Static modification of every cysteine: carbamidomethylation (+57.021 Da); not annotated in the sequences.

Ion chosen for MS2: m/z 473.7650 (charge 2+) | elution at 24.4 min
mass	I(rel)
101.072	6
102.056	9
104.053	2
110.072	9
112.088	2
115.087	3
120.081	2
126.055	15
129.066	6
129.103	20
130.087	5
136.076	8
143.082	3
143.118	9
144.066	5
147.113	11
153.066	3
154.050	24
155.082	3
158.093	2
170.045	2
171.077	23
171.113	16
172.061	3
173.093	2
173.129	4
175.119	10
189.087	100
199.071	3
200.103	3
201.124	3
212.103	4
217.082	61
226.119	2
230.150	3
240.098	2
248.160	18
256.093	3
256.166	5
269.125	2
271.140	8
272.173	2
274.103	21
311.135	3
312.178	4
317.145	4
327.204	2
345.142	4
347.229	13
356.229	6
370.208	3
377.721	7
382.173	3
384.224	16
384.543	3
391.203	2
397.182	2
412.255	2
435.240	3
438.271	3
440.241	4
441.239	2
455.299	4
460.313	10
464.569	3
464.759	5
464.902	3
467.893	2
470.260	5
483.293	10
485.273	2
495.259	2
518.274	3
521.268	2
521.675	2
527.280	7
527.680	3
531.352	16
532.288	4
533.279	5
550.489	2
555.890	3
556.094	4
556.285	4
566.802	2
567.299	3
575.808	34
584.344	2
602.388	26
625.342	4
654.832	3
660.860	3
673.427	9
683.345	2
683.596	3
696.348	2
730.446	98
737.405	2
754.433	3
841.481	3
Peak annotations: 147.113 y1 +K; 248.160 y2 +T; 347.229 y3 +V; 460.313 y4 +L; 531.352 y5 +A; 602.388 y6 +A; 673.427 y7 +A; 730.446 y8 +G; 217.082 b2 +SE; 274.103 b3 +G; 345.142 b4 +A; 129.103 y1-H2O; 130.087 y1-NH3; 230.150 y2-H2O; 841.481 y9-H2O; 199.071 b2-H2O; 256.093 b3-H2O; 189.087 a2; 317.145 a4; 464.759 prec-H2O(2+); 101.072 int(GA-CO); 115.087 int(AA-CO); 129.066 int(GA); 143.082 int(AA); 173.129 int(VT-CO); 200.103 int(GAA); 201.124 int(VT); 256.166 int(AAL); 271.140 int(GAAA); 327.204 int(AAAL); 102.056 immonium E
Proposed sequence: SEGAAALVTK
How sure: high
Molecular formula: C40H71N11O15 | Calculated mass: 945.5131 Da | Precursor mass error: +2.5 ppm | Matched intensity: 58% | Source protein: Prolyl hydroxylase EGLN2 (EGLN2, Q96KS0) | Position in protein: 93-102 | Organism: Homo sapiens | Precursor neutral mass: 945.515 Da | Order not fixed by the main ion series: S1-E2

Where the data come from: Species sampled: Homo sapiens. Recorded for this sample: strain: HEK293T; medium: DMEM with 10% fetal calf serum and 2 mM glutamine; method: Q Exactive, HCD, label-free. Note that fragmentation was by HCD.